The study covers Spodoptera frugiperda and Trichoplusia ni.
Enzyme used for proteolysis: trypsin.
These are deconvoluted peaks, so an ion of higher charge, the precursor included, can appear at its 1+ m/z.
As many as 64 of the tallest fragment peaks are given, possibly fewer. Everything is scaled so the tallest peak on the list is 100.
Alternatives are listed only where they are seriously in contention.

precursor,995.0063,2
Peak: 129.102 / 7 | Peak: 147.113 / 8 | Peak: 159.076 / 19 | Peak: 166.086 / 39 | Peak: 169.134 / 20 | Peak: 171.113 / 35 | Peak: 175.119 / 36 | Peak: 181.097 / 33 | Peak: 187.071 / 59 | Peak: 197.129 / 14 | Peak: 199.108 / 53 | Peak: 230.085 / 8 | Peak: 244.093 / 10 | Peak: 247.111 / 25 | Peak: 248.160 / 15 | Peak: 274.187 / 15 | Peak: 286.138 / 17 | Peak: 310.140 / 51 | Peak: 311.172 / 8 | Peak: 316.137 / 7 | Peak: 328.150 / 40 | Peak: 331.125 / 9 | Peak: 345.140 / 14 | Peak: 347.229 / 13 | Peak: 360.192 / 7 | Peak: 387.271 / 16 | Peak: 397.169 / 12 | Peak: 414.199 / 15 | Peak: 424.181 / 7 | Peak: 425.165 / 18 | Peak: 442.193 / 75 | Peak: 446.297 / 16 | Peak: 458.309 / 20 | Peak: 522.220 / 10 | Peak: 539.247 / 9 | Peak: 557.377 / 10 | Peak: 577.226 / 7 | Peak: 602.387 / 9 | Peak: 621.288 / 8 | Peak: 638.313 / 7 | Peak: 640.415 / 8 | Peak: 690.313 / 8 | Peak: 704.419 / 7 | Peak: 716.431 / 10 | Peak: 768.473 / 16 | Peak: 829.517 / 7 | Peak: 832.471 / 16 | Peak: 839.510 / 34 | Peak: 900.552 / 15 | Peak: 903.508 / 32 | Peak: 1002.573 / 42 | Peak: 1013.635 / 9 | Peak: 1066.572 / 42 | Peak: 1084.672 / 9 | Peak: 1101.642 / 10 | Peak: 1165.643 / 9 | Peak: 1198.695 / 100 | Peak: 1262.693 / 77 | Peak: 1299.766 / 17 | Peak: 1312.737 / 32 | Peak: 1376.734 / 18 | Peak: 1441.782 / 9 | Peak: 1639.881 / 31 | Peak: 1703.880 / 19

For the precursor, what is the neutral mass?
The neutral mass is 1987.998 Da, from (m/z − 1.00728) × 2.

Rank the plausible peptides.
  DAVPTENPVYAQM[Oxidation]VALVR: 99%

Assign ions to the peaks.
{"a2": 159.076, "y1": 175.119, "b2": 187.071, "y2": 274.187, "b3": 286.138, "internal PTE-H2O": 310.140, "internal NPV": 311.172, "internal PTE": 328.150, "internal TEN": 345.140, "internal PVY": 360.192, "y3": 387.271, "internal PTEN": 442.193, "y4": 458.309, "internal PTENP": 539.247, "y5": 557.377, "internal PTENPV": 638.313, "y6-CH4SO": 640.415, "y6": 704.419, "y7-CH4SO": 768.473, "y7": 832.471, "y8-CH4SO": 839.510, "y8": 903.508, "y9-CH4SO": 1002.573, "y9": 1066.572, "y10-CH4SO": 1101.642, "y10": 1165.643, "y11-CH4SO": 1198.695, "y11": 1262.693, "y12-CH4SO": 1312.737, "y12": 1376.734, "y13-CH4SO": 1441.782, "y15-CH4SO": 1639.881, "y15": 1703.880}

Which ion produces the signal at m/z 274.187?
Identity of m/z 274.187: y2 - the last 2 residues (VR), charge 1+.

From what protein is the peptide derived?
Importin-5 (LOC118262844, A0A2H1V8C6, Spodoptera frugiperda), residues 1057 to 1074.